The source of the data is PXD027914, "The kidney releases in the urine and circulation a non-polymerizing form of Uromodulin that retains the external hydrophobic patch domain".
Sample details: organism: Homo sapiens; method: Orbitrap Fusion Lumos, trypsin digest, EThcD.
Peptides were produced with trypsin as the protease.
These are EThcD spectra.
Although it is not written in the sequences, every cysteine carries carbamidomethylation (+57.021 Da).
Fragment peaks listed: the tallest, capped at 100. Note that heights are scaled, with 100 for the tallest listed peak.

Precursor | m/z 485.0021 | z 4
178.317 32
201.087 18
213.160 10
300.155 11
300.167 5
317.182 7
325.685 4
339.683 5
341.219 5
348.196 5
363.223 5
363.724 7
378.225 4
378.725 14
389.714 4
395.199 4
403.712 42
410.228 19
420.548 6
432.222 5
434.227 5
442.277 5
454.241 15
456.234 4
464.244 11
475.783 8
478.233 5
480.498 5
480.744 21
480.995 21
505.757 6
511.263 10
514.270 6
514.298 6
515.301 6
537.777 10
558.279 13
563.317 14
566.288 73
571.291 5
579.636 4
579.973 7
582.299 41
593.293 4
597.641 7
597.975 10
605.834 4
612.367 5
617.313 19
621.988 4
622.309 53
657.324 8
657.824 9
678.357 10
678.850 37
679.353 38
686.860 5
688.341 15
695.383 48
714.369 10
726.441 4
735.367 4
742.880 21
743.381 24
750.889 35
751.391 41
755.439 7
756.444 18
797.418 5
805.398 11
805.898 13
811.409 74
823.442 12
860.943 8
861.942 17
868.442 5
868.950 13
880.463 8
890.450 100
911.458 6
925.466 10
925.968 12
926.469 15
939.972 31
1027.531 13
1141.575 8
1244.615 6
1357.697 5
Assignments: 890.450 -> c17^2+; 811.409 -> z15^2+; 566.288 -> y10^2+; 622.309 -> z11^2+; 695.383 -> c7; 403.712 -> b8^2+; 582.299 -> c6; 751.391 -> y14^2+ M+1; 679.353 -> z12^2+ M+1; 678.850 -> z12^2+; 750.889 -> y14^2+; 743.381 -> z14^2+ M+1; 480.995 -> precursor-17^4+ M+1; 480.744 -> precursor-17^4+; 742.880 -> z14^2+; 617.313 -> z17^3+; 201.087 -> b2; 861.942 -> c16^2+; 926.469 -> z17^2+ M+2; 454.241 -> c4; 688.341 -> c13^2+; 563.317 -> z5; 1027.531 -> c10; 868.950 -> y16^2+; 805.898 -> c15^2+ M+1; 558.279 -> z10^2+; 925.968 -> z17^2+ M+1; 823.442 -> c8; 464.244 -> y8^2+; 300.155 -> b3; 805.398 -> c15^2+; 537.777 -> y9^2+; 714.369 -> z13^2+; 511.263 -> c5; 678.357 -> b7; 925.466 -> z17^2+; 880.463 -> c9; 1141.575 -> c11; 860.943 -> z16^2+; 579.973 -> y16^3+ M+1; 317.182 -> c3; 420.548 -> y11^3+; 911.458 -> z8; 505.757 -> b10^2+; 514.270 -> c10^2+; 1244.615 -> z11+1; 432.222 -> b9^2+; 348.196 -> c7^2+; 797.418 -> z7; 442.277 -> y4; 480.498 -> precursor-18^4+; 571.291 -> c11^2+; 686.860 -> y12^2+; 1357.697 -> z12+1; 339.683 -> b7^2+; 395.199 -> b8-17^2+; 579.636 -> y16^3+; 456.234 -> z8^2+
Putative peptide: AEVHGALQGFNSFHPIGR [secure]
Modified residues: none | Formula: C87H129N27O24 | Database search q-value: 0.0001